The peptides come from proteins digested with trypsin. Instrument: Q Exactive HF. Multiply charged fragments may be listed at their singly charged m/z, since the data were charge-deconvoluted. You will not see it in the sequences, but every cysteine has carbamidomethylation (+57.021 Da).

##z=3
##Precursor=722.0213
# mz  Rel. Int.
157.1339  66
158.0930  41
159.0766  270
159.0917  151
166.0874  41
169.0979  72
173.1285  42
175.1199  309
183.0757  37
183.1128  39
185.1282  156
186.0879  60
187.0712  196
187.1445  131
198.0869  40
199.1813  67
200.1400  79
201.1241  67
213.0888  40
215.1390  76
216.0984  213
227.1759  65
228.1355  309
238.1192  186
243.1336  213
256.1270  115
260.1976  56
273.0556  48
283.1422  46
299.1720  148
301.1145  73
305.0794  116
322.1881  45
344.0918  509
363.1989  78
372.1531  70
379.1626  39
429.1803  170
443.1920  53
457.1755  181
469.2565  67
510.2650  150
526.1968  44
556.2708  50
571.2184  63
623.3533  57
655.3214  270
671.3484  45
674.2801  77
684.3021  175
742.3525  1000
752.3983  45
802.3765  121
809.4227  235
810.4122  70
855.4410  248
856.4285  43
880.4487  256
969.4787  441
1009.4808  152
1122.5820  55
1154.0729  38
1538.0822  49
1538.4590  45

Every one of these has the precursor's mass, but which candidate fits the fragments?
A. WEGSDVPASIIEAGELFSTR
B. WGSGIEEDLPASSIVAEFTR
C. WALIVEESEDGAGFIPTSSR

A, WEGSDVPASIIEAGELFSTR.

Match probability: 0.99
Peak assignments:
- y1, 175.1199
- y3, 363.1989
- y4, 510.2650
- y5, 623.3533
- y6, 752.3983
- y7, 809.4227
- y8, 880.4487
- y9, 1009.4808
- y10, 1122.5820
- b6, 674.2801
- y1-NH3, 158.0930
- imm. W, 159.0917